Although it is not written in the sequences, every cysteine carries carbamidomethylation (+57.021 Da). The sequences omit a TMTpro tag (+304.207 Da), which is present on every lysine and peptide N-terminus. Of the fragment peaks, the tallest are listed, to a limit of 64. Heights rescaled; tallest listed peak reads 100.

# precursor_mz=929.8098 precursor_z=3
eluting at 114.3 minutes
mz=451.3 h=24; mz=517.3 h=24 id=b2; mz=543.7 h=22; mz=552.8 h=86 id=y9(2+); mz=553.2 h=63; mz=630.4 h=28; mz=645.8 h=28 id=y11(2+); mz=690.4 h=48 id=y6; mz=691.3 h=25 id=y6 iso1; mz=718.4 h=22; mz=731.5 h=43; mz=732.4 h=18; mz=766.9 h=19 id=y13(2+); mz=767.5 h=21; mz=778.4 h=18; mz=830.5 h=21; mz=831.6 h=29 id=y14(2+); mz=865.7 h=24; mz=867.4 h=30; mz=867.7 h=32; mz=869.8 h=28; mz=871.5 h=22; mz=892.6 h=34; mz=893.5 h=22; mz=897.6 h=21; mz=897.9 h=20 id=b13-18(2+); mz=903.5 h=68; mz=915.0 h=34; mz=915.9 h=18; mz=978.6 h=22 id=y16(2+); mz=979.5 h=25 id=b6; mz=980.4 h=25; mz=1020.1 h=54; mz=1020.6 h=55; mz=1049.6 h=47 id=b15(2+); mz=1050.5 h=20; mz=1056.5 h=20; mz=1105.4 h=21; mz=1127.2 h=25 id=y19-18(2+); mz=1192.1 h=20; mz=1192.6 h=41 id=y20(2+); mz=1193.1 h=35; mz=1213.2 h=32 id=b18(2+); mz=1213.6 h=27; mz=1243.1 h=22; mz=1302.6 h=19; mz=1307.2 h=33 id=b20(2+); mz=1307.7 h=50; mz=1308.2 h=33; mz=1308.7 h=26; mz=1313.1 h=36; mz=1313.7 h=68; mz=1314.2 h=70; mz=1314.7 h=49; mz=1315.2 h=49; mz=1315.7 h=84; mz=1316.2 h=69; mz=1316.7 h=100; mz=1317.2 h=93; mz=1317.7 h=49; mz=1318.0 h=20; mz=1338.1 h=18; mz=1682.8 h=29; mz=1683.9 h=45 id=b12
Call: VLN[+0.9840]SIFFELEADEREPTESTR
Conf.: toss-up
Not ruled out: VLNSIFFELEADEREPTESTR with an M+1 precursor (toss-up)
Organism: Macaca mulatta

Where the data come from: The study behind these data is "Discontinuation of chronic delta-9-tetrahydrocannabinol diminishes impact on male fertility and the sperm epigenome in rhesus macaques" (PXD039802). Organism: Macaca mulatta. Experimental condition: run type: fraction series; material: seminal fluid; mixed conditions: pre-THC, moderate THC, heavy THC and post-discontinuation samples plus pooled reference. Cleaved with trypsin. Instrument for these spectra: Orbitrap Fusion. Expect fragment mass errors of up to 0.5 m/z.